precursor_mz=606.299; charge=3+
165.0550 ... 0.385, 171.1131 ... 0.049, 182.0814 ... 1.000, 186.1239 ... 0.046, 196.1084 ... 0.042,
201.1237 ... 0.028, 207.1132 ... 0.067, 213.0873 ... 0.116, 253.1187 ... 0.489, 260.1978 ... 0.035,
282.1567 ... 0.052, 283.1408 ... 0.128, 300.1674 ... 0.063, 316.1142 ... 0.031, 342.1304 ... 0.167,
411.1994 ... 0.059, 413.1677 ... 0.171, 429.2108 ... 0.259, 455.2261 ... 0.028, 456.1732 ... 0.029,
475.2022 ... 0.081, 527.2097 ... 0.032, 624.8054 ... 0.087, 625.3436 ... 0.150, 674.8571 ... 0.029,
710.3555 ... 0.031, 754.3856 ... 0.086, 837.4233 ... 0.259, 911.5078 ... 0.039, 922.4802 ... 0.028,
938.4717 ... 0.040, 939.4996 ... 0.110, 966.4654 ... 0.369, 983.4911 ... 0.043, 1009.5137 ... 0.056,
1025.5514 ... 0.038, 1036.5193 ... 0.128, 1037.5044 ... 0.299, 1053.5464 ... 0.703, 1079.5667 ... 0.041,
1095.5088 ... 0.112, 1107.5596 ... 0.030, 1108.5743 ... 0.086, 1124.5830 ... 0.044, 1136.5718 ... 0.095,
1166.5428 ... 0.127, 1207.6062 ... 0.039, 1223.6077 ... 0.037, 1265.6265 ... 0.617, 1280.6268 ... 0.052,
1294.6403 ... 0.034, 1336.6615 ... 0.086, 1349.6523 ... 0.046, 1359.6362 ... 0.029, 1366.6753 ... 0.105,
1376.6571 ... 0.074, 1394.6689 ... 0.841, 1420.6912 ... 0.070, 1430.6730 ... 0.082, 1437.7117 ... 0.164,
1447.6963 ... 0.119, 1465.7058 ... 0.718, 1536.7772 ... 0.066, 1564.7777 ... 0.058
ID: NGKEPSRGINPDEAVAY
Reliability: 99%
Mods: none
Formula: C77H121N23O28
Calculated monoisotopic mass: 1815.8751 Da
Bonds covered: 9 of 16
Measured neutral mass: 1815.875 Da
What each peak is:
165.0550 ... 0.385 [unknown], 171.1131 ... 0.049 [int. GI], 182.0814 ... 1.000 [y1], 186.1239 ... 0.046 [int. GK], 196.1084 ... 0.042 [unknown],
201.1237 ... 0.028 [unknown], 207.1132 ... 0.067 [unknown], 213.0873 ... 0.116 [int. PD], 253.1187 ... 0.489 [y2], 260.1978 ... 0.035 [unknown],
282.1567 ... 0.052 [b3-H2O], 283.1408 ... 0.128 [b3-NH3], 300.1674 ... 0.063 [b3], 316.1142 ... 0.031 [int. DEA], 342.1304 ... 0.167 [int. PDE],
411.1994 ... 0.059 [b4-H2O], 413.1677 ... 0.171 [int. PDEA], 429.2108 ... 0.259 [b4], 455.2261 ... 0.028 [unknown], 456.1732 ... 0.029 [int. NPDE],
475.2022 ... 0.081 [unknown], 527.2097 ... 0.032 [unknown], 624.8054 ... 0.087 [b12-NH3²⁺], 625.3436 ... 0.150 [int. PSRGIN], 674.8571 ... 0.029 [unknown],
710.3555 ... 0.031 [unknown], 754.3856 ... 0.086 [unknown], 837.4233 ... 0.259 [unknown], 911.5078 ... 0.039 [a9], 922.4802 ... 0.028 [b9-NH3],
938.4717 ... 0.040 [unknown], 939.4996 ... 0.110 [b9], 966.4654 ... 0.369 [unknown], 983.4911 ... 0.043 [unknown], 1009.5137 ... 0.056 [unknown],
1025.5514 ... 0.038 [a10], 1036.5193 ... 0.128 [b10-NH3], 1037.5044 ... 0.299 [unknown], 1053.5464 ... 0.703 [b10], 1079.5667 ... 0.041 [unknown],
1095.5088 ... 0.112 [unknown], 1107.5596 ... 0.030 [unknown], 1108.5743 ... 0.086 [unknown], 1124.5830 ... 0.044 [unknown], 1136.5718 ... 0.095 [unknown],
1166.5428 ... 0.127 [unknown], 1207.6062 ... 0.039 [unknown], 1223.6077 ... 0.037 [unknown], 1265.6265 ... 0.617 [b12], 1280.6268 ... 0.052 [unknown],
1294.6403 ... 0.034 [unknown], 1336.6615 ... 0.086 [unknown], 1349.6523 ... 0.046 [unknown], 1359.6362 ... 0.029 [unknown], 1366.6753 ... 0.105 [a13],
1376.6571 ... 0.074 [b13-H2O], 1394.6689 ... 0.841 [b13], 1420.6912 ... 0.070 [unknown], 1430.6730 ... 0.082 [unknown], 1437.7117 ... 0.164 [a14],
1447.6963 ... 0.119 [b14-H2O], 1465.7058 ... 0.718 [b14], 1536.7772 ... 0.066 [a15], 1564.7777 ... 0.058 [b15]

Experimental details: This one is from Caenorhabditis elegans. Sample conditions: strain: syp-4::ha(ie29); gfp::cosa-1(meIs8); genotype: HA-tagged SYP-4, GFP-tagged COSA-1; material: meiotic nuclei from germline; time: young adult (48 hours after L1); medium: peptone-enriched nematode growth medium with E. coli OP50; treatment: bait: anti-HA antibody (SYP-4::HA); extract: anti-HA immunoprecipitation, in-gel digestion. Protein digestion was performed with chymotrypsin.